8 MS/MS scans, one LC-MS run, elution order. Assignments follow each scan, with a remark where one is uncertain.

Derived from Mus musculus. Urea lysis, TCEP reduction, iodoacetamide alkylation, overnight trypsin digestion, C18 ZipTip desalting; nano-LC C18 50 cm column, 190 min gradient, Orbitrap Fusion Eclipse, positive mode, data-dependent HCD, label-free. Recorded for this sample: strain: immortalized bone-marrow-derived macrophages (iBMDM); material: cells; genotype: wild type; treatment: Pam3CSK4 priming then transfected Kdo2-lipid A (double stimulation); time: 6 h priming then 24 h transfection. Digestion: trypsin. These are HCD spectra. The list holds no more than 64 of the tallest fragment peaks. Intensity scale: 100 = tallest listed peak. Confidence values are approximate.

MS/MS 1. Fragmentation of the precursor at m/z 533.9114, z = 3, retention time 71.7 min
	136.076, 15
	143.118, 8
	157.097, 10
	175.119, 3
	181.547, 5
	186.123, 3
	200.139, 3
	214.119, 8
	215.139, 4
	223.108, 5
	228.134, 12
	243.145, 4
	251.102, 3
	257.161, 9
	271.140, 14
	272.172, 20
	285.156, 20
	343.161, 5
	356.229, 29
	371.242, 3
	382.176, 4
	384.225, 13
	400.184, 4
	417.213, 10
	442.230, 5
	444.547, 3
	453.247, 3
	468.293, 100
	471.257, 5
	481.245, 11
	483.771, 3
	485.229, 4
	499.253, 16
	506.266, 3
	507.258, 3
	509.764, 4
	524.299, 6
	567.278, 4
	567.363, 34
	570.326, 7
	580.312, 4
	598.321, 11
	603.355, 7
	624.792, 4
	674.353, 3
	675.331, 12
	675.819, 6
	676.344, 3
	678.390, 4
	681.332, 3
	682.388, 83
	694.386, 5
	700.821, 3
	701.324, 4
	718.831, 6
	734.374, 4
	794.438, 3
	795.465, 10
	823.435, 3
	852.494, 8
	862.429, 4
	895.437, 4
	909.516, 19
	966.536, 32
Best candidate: YSTDDGVQFHAFGR, 0.90
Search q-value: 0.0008
From protein: 116 kDa U5 small nuclear ribonucleoprotein component (Eftud2, O08810)
Neutral mass: 1598.712 Da
Ions assigned:
	136.076, 15 (Y immonium)
	143.118, 8 (unassigned)
	157.097, 10 (unassigned)
	175.119, 3 (y1)
	181.547, 5 (unassigned)
	186.123, 3 (unassigned)
	200.139, 3 (unassigned)
	214.119, 8 (unassigned)
	215.139, 4 (unassigned)
	223.108, 5 (a2)
	228.134, 12 (unassigned)
	243.145, 4 (unassigned)
	251.102, 3 (b2)
	257.161, 9 (unassigned)
	271.140, 14 (unassigned)
	272.172, 20 (unassigned)
	285.156, 20 (unassigned)
	343.161, 5 (unassigned)
	356.229, 29 (unassigned)
	371.242, 3 (unassigned)
	382.176, 4 (unassigned)
	384.225, 13 (unassigned)
	400.184, 4 (unassigned)
	417.213, 10 (unassigned)
	442.230, 5 (unassigned)
	444.547, 3 (unassigned)
	453.247, 3 (unassigned)
	468.293, 100 (unassigned)
	471.257, 5 (unassigned)
	481.245, 11 (unassigned)
	483.771, 3 (unassigned)
	485.229, 4 (unassigned)
	499.253, 16 (unassigned)
	506.266, 3 (unassigned)
	507.258, 3 (unassigned)
	509.764, 4 (y9^2)
	524.299, 6 (unassigned)
	567.278, 4 (y10^2)
	567.363, 34 (unassigned)
	570.326, 7 (unassigned)
	580.312, 4 (unassigned)
	598.321, 11 (unassigned)
	603.355, 7 (unassigned)
	624.792, 4 (y11^2)
	674.353, 3 (unassigned)
	675.331, 12 (unassigned)
	675.819, 6 (unassigned)
	676.344, 3 (unassigned)
	678.390, 4 (unassigned)
	681.332, 3 (unassigned)
	682.388, 83 (unassigned)
	694.386, 5 (unassigned)
	700.821, 3 (unassigned)
	701.324, 4 (unassigned)
	718.831, 6 (y13^2)
	734.374, 4 (y6)
	794.438, 3 (unassigned)
	795.465, 10 (unassigned)
	823.435, 3 (unassigned)
	852.494, 8 (unassigned)
	862.429, 4 (y7)
	895.437, 4 (unassigned)
	909.516, 19 (unassigned)
	966.536, 32 (unassigned)

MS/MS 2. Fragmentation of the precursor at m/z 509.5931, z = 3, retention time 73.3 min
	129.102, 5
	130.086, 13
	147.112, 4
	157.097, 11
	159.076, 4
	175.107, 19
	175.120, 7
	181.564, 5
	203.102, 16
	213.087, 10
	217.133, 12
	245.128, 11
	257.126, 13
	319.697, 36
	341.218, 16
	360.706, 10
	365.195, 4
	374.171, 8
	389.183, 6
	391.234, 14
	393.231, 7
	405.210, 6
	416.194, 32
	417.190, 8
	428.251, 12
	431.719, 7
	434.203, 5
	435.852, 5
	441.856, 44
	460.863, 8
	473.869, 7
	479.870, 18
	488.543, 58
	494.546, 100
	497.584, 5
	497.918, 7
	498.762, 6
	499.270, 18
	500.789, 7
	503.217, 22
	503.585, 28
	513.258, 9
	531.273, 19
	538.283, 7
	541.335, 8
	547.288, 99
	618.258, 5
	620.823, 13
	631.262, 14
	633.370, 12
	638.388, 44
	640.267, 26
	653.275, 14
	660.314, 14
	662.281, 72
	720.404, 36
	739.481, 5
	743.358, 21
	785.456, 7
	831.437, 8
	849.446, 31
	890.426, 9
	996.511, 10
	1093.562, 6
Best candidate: QSAFPFESGK(cam)PFK, 0.75
Neutral mass: 1525.757 Da
Ions assigned:
	129.102, 5 (y1-H2O)
	130.086, 13 (y1-NH3)
	147.112, 4 (y1)
	157.097, 11 (unassigned)
	159.076, 4 (unassigned)
	175.107, 19 (unassigned)
	175.120, 7 (unassigned)
	181.564, 5 (unassigned)
	203.102, 16 (unassigned)
	213.087, 10 (unassigned)
	217.133, 12 (unassigned)
	245.128, 11 (unassigned)
	257.126, 13 (unassigned)
	319.697, 36 (unassigned)
	341.218, 16 (unassigned)
	360.706, 10 (y6^2)
	365.195, 4 (unassigned)
	374.171, 8 (int. PFE)
	389.183, 6 (unassigned)
	391.234, 14 (y3)
	393.231, 7 (unassigned)
	405.210, 6 (unassigned)
	416.194, 32 (b4-H2O)
	417.190, 8 (unassigned)
	428.251, 12 (unassigned)
	431.719, 7 (unassigned)
	434.203, 5 (b4)
	435.852, 5 (unassigned)
	441.856, 44 (unassigned)
	460.863, 8 (unassigned)
	473.869, 7 (unassigned)
	479.870, 18 (unassigned)
	488.543, 58 (unassigned)
	494.546, 100 (unassigned)
	497.584, 5 (unassigned)
	497.918, 7 (unassigned)
	498.762, 6 (y8^2)
	499.270, 18 (unassigned)
	500.789, 7 (unassigned)
	503.217, 22 (unassigned)
	503.585, 28 (p-H2O^3)
	513.258, 9 (unassigned)
	531.273, 19 (unassigned)
	538.283, 7 (y9-H2O^2)
	541.335, 8 (unassigned)
	547.288, 99 (y9^2)
	618.258, 5 (unassigned)
	620.823, 13 (y10^2)
	631.262, 14 (unassigned)
	633.370, 12 (y5)
	638.388, 44 (unassigned)
	640.267, 26 (unassigned)
	653.275, 14 (unassigned)
	660.314, 14 (b6-H2O)
	662.281, 72 (unassigned)
	720.404, 36 (y6)
	739.481, 5 (unassigned)
	743.358, 21 (unassigned)
	785.456, 7 (unassigned)
	831.437, 8 (y7-H2O)
	849.446, 31 (y7)
	890.426, 9 (unassigned)
	996.511, 10 (y8)
	1093.562, 6 (y9)

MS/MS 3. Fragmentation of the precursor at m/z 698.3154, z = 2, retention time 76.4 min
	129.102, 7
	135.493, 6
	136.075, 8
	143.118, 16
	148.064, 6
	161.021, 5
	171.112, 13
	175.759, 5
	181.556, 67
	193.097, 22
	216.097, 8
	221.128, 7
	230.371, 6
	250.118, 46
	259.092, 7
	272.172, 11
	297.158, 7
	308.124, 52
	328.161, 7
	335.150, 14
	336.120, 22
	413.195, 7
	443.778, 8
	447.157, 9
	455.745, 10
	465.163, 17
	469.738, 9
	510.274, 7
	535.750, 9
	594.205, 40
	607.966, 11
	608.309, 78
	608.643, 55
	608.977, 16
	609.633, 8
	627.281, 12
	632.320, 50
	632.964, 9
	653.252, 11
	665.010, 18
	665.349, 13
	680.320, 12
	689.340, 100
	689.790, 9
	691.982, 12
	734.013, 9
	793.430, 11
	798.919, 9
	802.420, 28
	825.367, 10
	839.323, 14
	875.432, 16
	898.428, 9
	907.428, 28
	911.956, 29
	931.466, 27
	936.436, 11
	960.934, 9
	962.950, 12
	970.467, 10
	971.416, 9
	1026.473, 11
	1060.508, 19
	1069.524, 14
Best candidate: (cam)-DYEEIGPSIC(cam)R, 0.65 or D(cam)YEEIGPSIC(cam)R, 0.10
The doubt is over which residue is modified.
Neutral mass: 1394.616 Da
Ions assigned, assuming the first:
	129.102, 7 (unassigned)
	135.493, 6 (unassigned)
	136.075, 8 (Y immonium)
	143.118, 16 (unassigned)
	148.064, 6 (unassigned)
	161.021, 5 (unassigned)
	171.112, 13 (unassigned)
	175.759, 5 (unassigned)
	181.556, 67 (unassigned)
	193.097, 22 (unassigned)
	216.097, 8 (unassigned)
	221.128, 7 (unassigned)
	230.371, 6 (unassigned)
	250.118, 46 (unassigned)
	259.092, 7 (unassigned)
	272.172, 11 (unassigned)
	297.158, 7 (unassigned)
	308.124, 52 (a2)
	328.161, 7 (unassigned)
	335.150, 14 (y2)
	336.120, 22 (b2)
	413.195, 7 (unassigned)
	443.778, 8 (unassigned)
	447.157, 9 (b3-H2O)
	455.745, 10 (unassigned)
	465.163, 17 (b3)
	469.738, 9 (unassigned)
	510.274, 7 (unassigned)
	535.750, 9 (unassigned)
	594.205, 40 (b4)
	607.966, 11 (unassigned)
	608.309, 78 (unassigned)
	608.643, 55 (unassigned)
	608.977, 16 (unassigned)
	609.633, 8 (unassigned)
	627.281, 12 (unassigned)
	632.320, 50 (y5)
	632.964, 9 (unassigned)
	653.252, 11 (unassigned)
	665.010, 18 (unassigned)
	665.349, 13 (unassigned)
	680.320, 12 (unassigned)
	689.340, 100 (y6)
	689.790, 9 (unassigned)
	691.982, 12 (unassigned)
	734.013, 9 (unassigned)
	793.430, 11 (unassigned)
	798.919, 9 (unassigned)
	802.420, 28 (y7)
	825.367, 10 (unassigned)
	839.323, 14 (unassigned)
	875.432, 16 (unassigned)
	898.428, 9 (unassigned)
	907.428, 28 (unassigned)
	911.956, 29 (unassigned)
	931.466, 27 (y8)
	936.436, 11 (unassigned)
	960.934, 9 (unassigned)
	962.950, 12 (unassigned)
	970.467, 10 (unassigned)
	971.416, 9 (unassigned)
	1026.473, 11 (unassigned)
	1060.508, 19 (y9)
	1069.524, 14 (unassigned)

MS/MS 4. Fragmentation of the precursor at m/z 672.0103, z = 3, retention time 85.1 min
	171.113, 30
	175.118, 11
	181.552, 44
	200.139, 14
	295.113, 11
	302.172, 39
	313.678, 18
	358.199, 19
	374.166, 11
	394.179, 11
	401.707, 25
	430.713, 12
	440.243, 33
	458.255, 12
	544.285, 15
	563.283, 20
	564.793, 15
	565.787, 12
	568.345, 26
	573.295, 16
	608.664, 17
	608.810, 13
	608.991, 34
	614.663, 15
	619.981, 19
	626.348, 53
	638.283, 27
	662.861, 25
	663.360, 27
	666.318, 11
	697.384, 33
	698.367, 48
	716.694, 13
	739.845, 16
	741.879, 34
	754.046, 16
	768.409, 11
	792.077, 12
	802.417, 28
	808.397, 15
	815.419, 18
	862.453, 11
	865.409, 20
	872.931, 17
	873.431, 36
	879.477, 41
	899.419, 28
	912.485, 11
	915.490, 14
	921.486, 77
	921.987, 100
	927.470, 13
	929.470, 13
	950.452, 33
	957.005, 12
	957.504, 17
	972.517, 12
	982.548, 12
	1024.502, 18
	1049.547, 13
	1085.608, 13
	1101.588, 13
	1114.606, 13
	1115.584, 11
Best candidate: VGLN(deam)FSPGQSFPASQAHLR, 0.90
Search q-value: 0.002
From protein: Alpha-2-macroglobulin (A2M, Q7SIH1)
Neutral mass: 2013.009 Da
Ions assigned:
	171.113, 30 (unassigned)
	175.118, 11 (y1)
	181.552, 44 (unassigned)
	200.139, 14 (unassigned)
	295.113, 11 (unassigned)
	302.172, 39 (unassigned)
	313.678, 18 (unassigned)
	358.199, 19 (unassigned)
	374.166, 11 (unassigned)
	394.179, 11 (unassigned)
	401.707, 25 (unassigned)
	430.713, 12 (unassigned)
	440.243, 33 (y8^2)
	458.255, 12 (unassigned)
	544.285, 15 (unassigned)
	563.283, 20 (unassigned)
	564.793, 15 (unassigned)
	565.787, 12 (unassigned)
	568.345, 26 (unassigned)
	573.295, 16 (unassigned)
	608.664, 17 (unassigned)
	608.810, 13 (unassigned)
	608.991, 34 (unassigned)
	614.663, 15 (unassigned)
	619.981, 19 (y17^3)
	626.348, 53 (unassigned)
	638.283, 27 (unassigned)
	662.861, 25 (unassigned)
	663.360, 27 (unassigned)
	666.318, 11 (unassigned)
	697.384, 33 (unassigned)
	698.367, 48 (y13^2)
	716.694, 13 (unassigned)
	739.845, 16 (unassigned)
	741.879, 34 (y14^2)
	754.046, 16 (unassigned)
	768.409, 11 (unassigned)
	792.077, 12 (unassigned)
	802.417, 28 (unassigned)
	808.397, 15 (unassigned)
	815.419, 18 (y15^2)
	862.453, 11 (y8-NH3)
	865.409, 20 (unassigned)
	872.931, 17 (y16^2)
	873.431, 36 (y16^2 13C)
	879.477, 41 (y8)
	899.419, 28 (unassigned)
	912.485, 11 (unassigned)
	915.490, 14 (unassigned)
	921.486, 77 (unassigned)
	921.987, 100 (unassigned)
	927.470, 13 (unassigned)
	929.470, 13 (y17^2)
	950.452, 33 (unassigned)
	957.005, 12 (unassigned)
	957.504, 17 (unassigned)
	972.517, 12 (unassigned)
	982.548, 12 (unassigned)
	1024.502, 18 (unassigned)
	1049.547, 13 (unassigned)
	1085.608, 13 (unassigned)
	1101.588, 13 (unassigned)
	1114.606, 13 (unassigned)
	1115.584, 11 (unassigned)

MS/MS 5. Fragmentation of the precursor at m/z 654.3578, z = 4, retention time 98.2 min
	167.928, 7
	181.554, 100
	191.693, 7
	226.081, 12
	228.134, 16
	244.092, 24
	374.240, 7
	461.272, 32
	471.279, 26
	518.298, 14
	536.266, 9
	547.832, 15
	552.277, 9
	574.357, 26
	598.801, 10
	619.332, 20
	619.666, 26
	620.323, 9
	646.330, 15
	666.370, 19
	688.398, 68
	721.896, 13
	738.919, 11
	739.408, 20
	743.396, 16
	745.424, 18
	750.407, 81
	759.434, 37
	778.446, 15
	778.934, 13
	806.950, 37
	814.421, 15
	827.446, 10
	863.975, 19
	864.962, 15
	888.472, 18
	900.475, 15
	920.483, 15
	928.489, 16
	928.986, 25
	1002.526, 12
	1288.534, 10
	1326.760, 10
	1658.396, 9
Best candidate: (cam)-KISELDAFLKEPALNEANLSNLK, 0.35 or K(cam)ISELDAFLKEPALNEANLSNLK, 0.20 or KISE(cam)LDAFLKEPALNEANLSNLK, 0.10 or KISELD(cam)AFLKEPALNEANLSNLK, 0.05
The doubt is over which residue is modified.
Neutral mass: 2613.402 Da
Ions assigned, assuming the first:
	167.928, 7 (unassigned)
	181.554, 100 (unassigned)
	191.693, 7 (unassigned)
	226.081, 12 (int. NE-H2O)
	228.134, 16 (int. LN)
	244.092, 24 (int. NE)
	374.240, 7 (y3)
	461.272, 32 (y4)
	471.279, 26 (unassigned)
	518.298, 14 (int. FLKE)
	536.266, 9 (unassigned)
	547.832, 15 (unassigned)
	552.277, 9 (unassigned)
	574.357, 26 (y5)
	598.801, 10 (unassigned)
	619.332, 20 (b16^3)
	619.666, 26 (b16^3 13C)
	620.323, 9 (unassigned)
	646.330, 15 (unassigned)
	666.370, 19 (b11^2)
	688.398, 68 (y6)
	721.896, 13 (unassigned)
	738.919, 11 (unassigned)
	739.408, 20 (unassigned)
	743.396, 16 (b6)
	745.424, 18 (unassigned)
	750.407, 81 (b13^2)
	759.434, 37 (y7)
	778.446, 15 (unassigned)
	778.934, 13 (unassigned)
	806.950, 37 (b14^2)
	814.421, 15 (b7)
	827.446, 10 (y15^2)
	863.975, 19 (b15^2)
	864.962, 15 (unassigned)
	888.472, 18 (y8)
	900.475, 15 (unassigned)
	920.483, 15 (unassigned)
	928.489, 16 (b16^2)
	928.986, 25 (b16^2 13C)
	1002.526, 12 (y9)
	1288.534, 10 (unassigned)
	1326.760, 10 (unassigned)
	1658.396, 9 (unassigned)

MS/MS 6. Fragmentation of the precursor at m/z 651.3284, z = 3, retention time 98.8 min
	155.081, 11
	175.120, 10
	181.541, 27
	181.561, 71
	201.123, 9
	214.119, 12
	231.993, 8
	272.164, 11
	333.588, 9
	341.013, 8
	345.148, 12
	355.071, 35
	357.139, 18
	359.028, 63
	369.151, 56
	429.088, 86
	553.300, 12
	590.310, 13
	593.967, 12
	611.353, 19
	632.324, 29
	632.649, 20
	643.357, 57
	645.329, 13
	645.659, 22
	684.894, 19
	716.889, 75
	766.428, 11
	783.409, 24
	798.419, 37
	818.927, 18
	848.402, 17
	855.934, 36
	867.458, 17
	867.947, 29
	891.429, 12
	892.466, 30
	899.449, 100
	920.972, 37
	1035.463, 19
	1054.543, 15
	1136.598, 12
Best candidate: GPSDYFGEIALLM(ox)NRPR, 0.80 or GPSDYFGEIALLMNRP(ox)R, 0.10
The doubt is over which residue is modified.
From protein: cAMP-dependent protein kinase type I-alpha regulatory subunit (Prkar1a, Q9DBC7)
Neutral mass: 1950.963 Da
Ions assigned, assuming the first:
	155.081, 11 (b2)
	175.120, 10 (y1)
	181.541, 27 (unassigned)
	181.561, 71 (unassigned)
	201.123, 9 (unassigned)
	214.119, 12 (a3)
	231.993, 8 (unassigned)
	272.164, 11 (unassigned)
	333.588, 9 (unassigned)
	341.013, 8 (unassigned)
	345.148, 12 (unassigned)
	355.071, 35 (unassigned)
	357.139, 18 (b4)
	359.028, 63 (unassigned)
	369.151, 56 (unassigned)
	429.088, 86 (unassigned)
	553.300, 12 (unassigned)
	590.310, 13 (unassigned)
	593.967, 12 (unassigned)
	611.353, 19 (y11-CH4SO^2)
	632.324, 29 (y16^3)
	632.649, 20 (unassigned)
	643.357, 57 (y11^2)
	645.329, 13 (p-H2O^3)
	645.659, 22 (p-H2O^3 13C)
	684.894, 19 (y12-CH4SO^2)
	716.889, 75 (y12^2)
	766.428, 11 (unassigned)
	783.409, 24 (unassigned)
	798.419, 37 (y13^2)
	818.927, 18 (unassigned)
	848.402, 17 (unassigned)
	855.934, 36 (y14^2)
	867.458, 17 (unassigned)
	867.947, 29 (unassigned)
	891.429, 12 (unassigned)
	892.466, 30 (unassigned)
	899.449, 100 (y15^2)
	920.972, 37 (unassigned)
	1035.463, 19 (unassigned)
	1054.543, 15 (unassigned)
	1136.598, 12 (unassigned)

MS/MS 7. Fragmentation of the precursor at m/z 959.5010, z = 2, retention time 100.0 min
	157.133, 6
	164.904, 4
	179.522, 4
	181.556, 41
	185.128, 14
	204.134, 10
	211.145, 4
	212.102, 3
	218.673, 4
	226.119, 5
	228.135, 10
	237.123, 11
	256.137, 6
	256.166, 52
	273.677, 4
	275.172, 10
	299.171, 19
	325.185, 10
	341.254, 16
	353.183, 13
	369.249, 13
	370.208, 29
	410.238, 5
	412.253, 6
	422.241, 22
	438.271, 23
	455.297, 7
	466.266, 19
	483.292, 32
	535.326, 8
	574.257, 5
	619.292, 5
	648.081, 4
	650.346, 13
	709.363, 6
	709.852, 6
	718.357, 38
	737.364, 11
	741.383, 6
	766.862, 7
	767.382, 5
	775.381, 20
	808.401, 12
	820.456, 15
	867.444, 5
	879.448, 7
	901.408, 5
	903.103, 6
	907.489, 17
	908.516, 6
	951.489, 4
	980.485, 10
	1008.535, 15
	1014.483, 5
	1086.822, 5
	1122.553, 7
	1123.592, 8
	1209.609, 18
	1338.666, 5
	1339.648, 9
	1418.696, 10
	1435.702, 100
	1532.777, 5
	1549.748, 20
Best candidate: unknown
Neutral mass: 1916.987 Da

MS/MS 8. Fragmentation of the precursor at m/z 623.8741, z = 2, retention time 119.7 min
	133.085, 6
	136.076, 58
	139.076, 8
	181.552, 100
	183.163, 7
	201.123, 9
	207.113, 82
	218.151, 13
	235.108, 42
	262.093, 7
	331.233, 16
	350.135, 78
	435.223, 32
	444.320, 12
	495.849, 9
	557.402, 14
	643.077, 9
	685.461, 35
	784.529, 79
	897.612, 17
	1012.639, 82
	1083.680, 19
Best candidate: YADIVQLLLAK, 0.99
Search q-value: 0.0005
From protein: Osteoclast-stimulating factor 1 (Ostf1, Q62422)
Neutral mass: 1245.734 Da
Ions assigned:
	133.085, 6 (unassigned)
	136.076, 58 (Y immonium)
	139.076, 8 (unassigned)
	181.552, 100 (unassigned)
	183.163, 7 (unassigned)
	201.123, 9 (y2-NH3)
	207.113, 82 (a2)
	218.151, 13 (y2)
	235.108, 42 (b2)
	262.093, 7 (unassigned)
	331.233, 16 (y3)
	350.135, 78 (b3)
	435.223, 32 (unassigned)
	444.320, 12 (y4)
	495.849, 9 (unassigned)
	557.402, 14 (y5)
	643.077, 9 (unassigned)
	685.461, 35 (y6)
	784.529, 79 (y7)
	897.612, 17 (y8)
	1012.639, 82 (y9)
	1083.680, 19 (y10)